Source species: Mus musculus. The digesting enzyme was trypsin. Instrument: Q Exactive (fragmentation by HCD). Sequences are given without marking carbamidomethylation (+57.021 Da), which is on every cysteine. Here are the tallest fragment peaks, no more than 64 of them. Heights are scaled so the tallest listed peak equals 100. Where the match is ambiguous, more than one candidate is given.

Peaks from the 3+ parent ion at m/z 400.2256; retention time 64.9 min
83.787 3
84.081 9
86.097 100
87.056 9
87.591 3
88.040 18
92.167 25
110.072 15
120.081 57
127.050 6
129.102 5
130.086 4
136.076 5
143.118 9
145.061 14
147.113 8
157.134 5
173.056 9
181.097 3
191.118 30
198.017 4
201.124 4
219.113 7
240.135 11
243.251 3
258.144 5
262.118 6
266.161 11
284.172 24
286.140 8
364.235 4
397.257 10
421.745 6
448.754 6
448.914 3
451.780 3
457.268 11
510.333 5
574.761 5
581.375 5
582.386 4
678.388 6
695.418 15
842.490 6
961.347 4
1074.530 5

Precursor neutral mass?
Mass (neutral) 1197.655 Da, computed as (m/z − 1.00728) × 3.

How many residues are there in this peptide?
11 residues in total.

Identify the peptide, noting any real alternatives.
DGLAFNALIHK
Probability: 99%

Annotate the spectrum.
y1+ (147.113); y2+ (284.172); y3+ (397.257); y4+ (510.333); y5+ (581.375); y6+ (695.418); y7+ (842.490); y7++ (421.745); y8++ (457.268); b2+ (173.056); b3+ (286.140); y1-H2O+ (129.102); y1-NH3+ (130.086); y2-H2O+ (266.161); y6-NH3+ (678.388); y8-NH3++ (448.754); a1+ (88.040); a2+ (145.061); a3+ (258.144); int(AF-CO) (191.118); int(AF) (219.113); int(FN) (262.118); int(LIH) (364.235); immonium K-NH3 (84.081); immonium L/I (86.097); immonium N (87.056); immonium H (110.072); immonium F (120.081)

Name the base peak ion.
The peak at m/z 86.097 comes from immonium L/I, that is, the immonium ion of leucine or isoleucine.

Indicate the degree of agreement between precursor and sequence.
The theoretical value, m/z 400.2241, yields a relative error of +3.6 ppm.